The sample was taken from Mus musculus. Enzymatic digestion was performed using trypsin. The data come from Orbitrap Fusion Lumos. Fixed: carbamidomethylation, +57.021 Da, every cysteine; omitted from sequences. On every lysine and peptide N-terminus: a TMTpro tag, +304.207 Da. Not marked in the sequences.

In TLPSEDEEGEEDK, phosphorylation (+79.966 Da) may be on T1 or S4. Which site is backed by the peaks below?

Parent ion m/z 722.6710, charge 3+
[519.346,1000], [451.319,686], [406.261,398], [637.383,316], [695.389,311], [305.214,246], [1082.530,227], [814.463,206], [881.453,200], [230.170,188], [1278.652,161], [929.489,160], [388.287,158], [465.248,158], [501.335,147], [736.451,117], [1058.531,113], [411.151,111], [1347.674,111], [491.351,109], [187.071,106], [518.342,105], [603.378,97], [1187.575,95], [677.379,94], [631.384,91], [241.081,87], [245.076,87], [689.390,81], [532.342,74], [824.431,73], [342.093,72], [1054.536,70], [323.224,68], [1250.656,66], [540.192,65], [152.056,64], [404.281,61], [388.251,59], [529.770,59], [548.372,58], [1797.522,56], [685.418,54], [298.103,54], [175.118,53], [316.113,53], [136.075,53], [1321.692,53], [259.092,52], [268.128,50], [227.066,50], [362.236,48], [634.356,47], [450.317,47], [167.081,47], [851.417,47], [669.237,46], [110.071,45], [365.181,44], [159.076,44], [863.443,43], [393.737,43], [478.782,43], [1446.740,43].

The evidence from b_1 at 406.261 and b_2 at 519.346 fits S4 and not T1. So it is S4: TLPS[Phospho]EDEEGEEDK.

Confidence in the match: almost certain
Labelled peaks: 451.319 is y_1 +K; 695.389 is y_3 +ED; 824.431 is y_4 +E; 881.453 is y_5 +G; 406.261 is b_1 +T; 519.346 is b_2 +L; 677.379 is y_3-H2O; 863.443 is y_5-H2O; 501.335 is b_2-H2O; 685.418 is b_4-H3PO4; 814.463 is b_5-H3PO4; 929.489 is b_6-H3PO4; 1058.531 is b_7-H3PO4; 1187.575 is b_8-H3PO4; 491.351 is a_2; 159.076 is int EG-CO; 187.071 is int EG; 227.066 is int ED-H2O; 241.081 is int EE-H2O; 245.076 is int ED; 259.092 is int EE; 298.103 is int EEG-H2O; 316.113 is int EEG; 305.214 is tag ion